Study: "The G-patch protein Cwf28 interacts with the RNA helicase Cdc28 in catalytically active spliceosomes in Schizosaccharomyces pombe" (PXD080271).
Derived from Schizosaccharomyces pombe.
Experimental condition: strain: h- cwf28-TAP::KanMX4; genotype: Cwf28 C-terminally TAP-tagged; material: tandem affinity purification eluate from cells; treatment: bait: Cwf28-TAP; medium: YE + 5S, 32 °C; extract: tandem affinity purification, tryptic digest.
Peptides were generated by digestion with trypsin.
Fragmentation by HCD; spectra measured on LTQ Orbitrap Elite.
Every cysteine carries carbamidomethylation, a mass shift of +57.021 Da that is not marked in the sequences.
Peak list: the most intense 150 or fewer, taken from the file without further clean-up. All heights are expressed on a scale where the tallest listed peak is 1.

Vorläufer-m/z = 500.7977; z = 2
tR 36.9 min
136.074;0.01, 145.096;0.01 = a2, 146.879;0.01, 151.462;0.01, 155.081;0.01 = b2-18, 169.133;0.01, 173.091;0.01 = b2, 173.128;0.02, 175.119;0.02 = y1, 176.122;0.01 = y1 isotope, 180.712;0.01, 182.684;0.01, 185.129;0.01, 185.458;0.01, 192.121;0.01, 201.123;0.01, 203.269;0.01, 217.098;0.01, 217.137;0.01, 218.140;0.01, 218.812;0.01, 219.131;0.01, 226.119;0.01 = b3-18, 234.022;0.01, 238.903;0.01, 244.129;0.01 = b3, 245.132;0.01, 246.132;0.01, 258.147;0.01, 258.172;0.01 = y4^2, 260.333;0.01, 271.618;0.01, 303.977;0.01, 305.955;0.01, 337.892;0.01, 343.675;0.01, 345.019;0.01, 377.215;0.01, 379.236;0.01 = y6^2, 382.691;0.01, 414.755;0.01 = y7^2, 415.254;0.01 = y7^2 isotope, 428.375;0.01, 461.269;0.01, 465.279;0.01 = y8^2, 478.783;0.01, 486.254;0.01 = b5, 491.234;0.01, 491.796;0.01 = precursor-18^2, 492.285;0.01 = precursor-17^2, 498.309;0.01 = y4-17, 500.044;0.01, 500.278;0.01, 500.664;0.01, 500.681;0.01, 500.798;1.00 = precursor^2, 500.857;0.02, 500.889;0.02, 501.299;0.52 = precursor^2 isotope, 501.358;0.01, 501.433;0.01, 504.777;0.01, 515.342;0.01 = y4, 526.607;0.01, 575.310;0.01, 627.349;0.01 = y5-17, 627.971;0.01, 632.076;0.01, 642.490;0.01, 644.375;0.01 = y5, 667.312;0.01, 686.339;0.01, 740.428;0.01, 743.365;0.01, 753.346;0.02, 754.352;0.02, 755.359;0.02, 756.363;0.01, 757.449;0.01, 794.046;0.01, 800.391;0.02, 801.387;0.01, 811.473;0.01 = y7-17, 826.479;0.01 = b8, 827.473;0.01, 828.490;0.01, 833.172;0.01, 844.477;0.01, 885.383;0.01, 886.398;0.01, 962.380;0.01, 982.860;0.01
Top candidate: ATAIEALRR
Probability correct: 0.99
Calculated monoisotopic mass: 999.5825 Da
Precursor mass error: -1.7 ppm
Explained intensity: 80%
Cleavages seen: 6 of 8
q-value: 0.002
Neutral mass: 999.581 Da
Residues whose order the peaks leave open: A6-R8